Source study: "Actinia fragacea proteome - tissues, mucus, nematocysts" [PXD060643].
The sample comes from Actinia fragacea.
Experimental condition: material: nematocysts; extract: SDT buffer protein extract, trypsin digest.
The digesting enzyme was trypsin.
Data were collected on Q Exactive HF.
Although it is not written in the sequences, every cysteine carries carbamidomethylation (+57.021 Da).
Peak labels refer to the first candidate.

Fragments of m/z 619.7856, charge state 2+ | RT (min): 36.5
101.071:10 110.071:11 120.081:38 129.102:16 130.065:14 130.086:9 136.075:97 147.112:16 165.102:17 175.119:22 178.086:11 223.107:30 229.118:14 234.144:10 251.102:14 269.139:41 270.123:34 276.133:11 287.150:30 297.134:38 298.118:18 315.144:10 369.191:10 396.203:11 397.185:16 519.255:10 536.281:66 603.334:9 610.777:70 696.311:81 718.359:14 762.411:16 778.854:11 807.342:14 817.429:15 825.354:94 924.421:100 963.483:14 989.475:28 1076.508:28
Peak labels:
- y1 +R, 175.119
- y4 +PTY, 536.281
- y5 +C, 696.311
- y6 +E, 825.354
- y7 +V, 924.421
- b2 +QW, 315.144
- y4-NH3, 519.255
- y6-H2O, 807.342
- b2-H2O, 297.134
- b2-NH3, 298.118
- b3-H2O, 396.203
- b3-NH3, 397.185
- a1, 101.071
- a2, 287.150
- precursor-H2O^2, 610.777
- internal-VE, 229.118
- imm(Y), 136.075
Ranked matches:
#1 QWVECPTYR - almost certain, 99%
Modified residues: only the fixed ones | Precursor error: +1.3 ppm | Cleavages seen: 5 of 8 | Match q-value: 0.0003 | Source protein: Collagen alpha-1(XV) chain-like (LOC116299675, A0A6P8IAL6) | Observed mass: 1237.557 Da | Order taken from the database: Q1-W2, P6-Y8